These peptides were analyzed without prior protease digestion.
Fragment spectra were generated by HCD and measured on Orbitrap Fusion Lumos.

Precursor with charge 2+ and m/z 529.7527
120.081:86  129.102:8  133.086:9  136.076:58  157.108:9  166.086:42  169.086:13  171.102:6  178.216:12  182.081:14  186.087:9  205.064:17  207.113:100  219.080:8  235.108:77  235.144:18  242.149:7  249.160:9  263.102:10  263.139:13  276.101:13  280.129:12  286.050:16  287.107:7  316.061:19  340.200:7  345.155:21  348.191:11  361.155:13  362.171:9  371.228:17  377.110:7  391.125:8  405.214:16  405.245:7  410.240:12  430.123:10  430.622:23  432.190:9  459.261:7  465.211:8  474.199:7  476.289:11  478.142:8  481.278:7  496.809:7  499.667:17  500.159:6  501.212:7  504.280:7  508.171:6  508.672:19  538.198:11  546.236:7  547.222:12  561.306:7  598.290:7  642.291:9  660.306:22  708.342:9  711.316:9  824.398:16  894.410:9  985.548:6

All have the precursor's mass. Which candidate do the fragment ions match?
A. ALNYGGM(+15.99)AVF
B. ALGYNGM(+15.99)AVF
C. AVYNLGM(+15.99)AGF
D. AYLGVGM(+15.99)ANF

AYLGVGM(+15.99)ANF, labeled D.

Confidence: high, 99%
What each peak is: immonium F (120.081), immonium Y (136.076), y1+ (166.086), internal-AN (186.087), internal-GM(+15.99) (205.064), a2+ (207.113), internal-M(+15.99)A (219.080), b2+ (235.108), y2-NH3+ (263.102), internal-GM(+15.99)A (276.101), y2+ (280.129), b3+ (348.191), internal-GVGM(+15.99) (361.155), b4+ (405.214), a5+ (476.289), b5+ (504.280), y5-NH3+ (538.198), b6+ (561.306), b7+ (708.342), y7+ (711.316), y8+ (824.398)